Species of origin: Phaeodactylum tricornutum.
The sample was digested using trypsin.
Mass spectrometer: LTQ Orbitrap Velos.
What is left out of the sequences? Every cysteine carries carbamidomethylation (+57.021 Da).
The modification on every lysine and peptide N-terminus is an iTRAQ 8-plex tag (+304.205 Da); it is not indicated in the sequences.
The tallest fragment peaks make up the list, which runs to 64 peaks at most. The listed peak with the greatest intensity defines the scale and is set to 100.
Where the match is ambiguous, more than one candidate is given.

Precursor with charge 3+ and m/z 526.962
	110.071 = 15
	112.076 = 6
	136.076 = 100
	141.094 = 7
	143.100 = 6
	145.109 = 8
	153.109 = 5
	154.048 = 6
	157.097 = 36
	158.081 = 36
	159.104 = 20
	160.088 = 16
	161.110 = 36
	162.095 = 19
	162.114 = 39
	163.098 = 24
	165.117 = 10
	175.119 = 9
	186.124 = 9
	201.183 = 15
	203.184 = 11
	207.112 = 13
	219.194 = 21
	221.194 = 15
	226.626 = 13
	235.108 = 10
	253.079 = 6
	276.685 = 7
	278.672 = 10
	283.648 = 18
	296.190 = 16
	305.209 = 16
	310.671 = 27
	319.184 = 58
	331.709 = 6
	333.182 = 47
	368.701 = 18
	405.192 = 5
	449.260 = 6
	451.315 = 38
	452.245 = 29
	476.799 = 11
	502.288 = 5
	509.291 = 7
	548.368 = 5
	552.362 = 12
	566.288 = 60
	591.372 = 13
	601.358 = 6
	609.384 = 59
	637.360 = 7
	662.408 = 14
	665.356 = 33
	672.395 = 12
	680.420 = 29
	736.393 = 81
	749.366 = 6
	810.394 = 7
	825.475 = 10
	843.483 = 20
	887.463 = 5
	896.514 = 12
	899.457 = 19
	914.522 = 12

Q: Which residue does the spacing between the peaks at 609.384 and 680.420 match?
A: Delta = 71.036; match: alanine (A) (residue mass 71.037).

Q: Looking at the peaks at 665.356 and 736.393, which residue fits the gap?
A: Taking the difference yields 71.037, in agreement with alanine (A), residue mass 71.037.

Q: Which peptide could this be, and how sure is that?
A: M(+15.99)NVAYAGTK [99%]

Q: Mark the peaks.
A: 451.315 (y1+), 552.362 (y2+), 276.685 (y2++), 609.384 (y3+), 680.420 (y4+), 843.483 (y5+), 914.522 (y6+), 452.245 (b1+), 566.288 (b2+), 665.356 (b3+), 736.393 (b4+), 899.457 (b5+), 591.372 (y3-H2O+), 296.190 (y3-H2O++), 662.408 (y4-H2O+), 331.709 (y4-H2O++), 825.475 (y5-H2O+), 896.514 (y6-H2O+), 502.288 (b2-CH4SO+), 601.358 (b3-CH4SO+), 672.395 (b4-CH4SO+), 637.360 (a3+), 207.112 (AY-CO internal), 235.108 (AY internal), 136.076 (imm. Y), 305.209 (cleaved tag)